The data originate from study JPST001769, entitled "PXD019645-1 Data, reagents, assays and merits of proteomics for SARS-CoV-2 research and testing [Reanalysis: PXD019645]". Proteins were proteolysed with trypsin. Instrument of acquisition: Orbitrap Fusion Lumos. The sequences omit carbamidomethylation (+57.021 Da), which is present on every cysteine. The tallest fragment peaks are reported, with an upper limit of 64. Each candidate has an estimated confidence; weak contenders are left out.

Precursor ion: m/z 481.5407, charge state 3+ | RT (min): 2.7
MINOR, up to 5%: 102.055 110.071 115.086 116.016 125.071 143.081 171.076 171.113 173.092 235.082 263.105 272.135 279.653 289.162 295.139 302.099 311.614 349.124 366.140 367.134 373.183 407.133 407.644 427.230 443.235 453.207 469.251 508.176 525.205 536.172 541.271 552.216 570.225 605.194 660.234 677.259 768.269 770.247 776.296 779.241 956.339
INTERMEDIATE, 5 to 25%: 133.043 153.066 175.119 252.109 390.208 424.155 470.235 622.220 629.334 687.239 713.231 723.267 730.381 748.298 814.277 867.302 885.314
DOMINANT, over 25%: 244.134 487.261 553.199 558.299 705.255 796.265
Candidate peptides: {"NHDGECTAAPTNR": "very strong, 99%"}
Chemical formula: C55H87N21O23S
Monoisotopic mass: 1441.6004 Da
Matched intensity: 76%
Backbone bonds with an ion: 11 of 12
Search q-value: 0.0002
Precursor neutral mass: 1441.600 Da
Order not shown by the fragments: N1-H2
Peak annotations: 175.119 -> y_1; 289.162 -> y_2; 390.208 -> y_3; 487.261 -> y_4; 244.134 -> y_4^2; 558.299 -> y_5; 279.653 -> y_5^2; 629.334 -> y_6; 730.381 -> y_7; 252.109 -> b_2; 367.134 -> b_3; 424.155 -> b_4; 553.199 -> b_5; 713.231 -> b_6; 814.277 -> b_7; 407.644 -> b_7^2; 885.314 -> b_8; 272.135 -> y_2-17; 373.183 -> y_3-17; 469.251 -> y_4-18; 470.235 -> y_4-17; 541.271 -> y_5-17; 235.082 -> b_2-17; 349.124 -> b_3-18; 407.133 -> b_4-17; 536.172 -> b_5-17; 796.265 -> b_7-18; 867.302 -> b_8-18; 525.205 -> a_5; 115.086 -> AA-28 internal; 143.081 -> AA internal; 173.092 -> TA internal; 302.099 -> DGE internal; 102.055 -> imm(E); 110.071 -> imm(H); 133.043 -> imm(C(cam))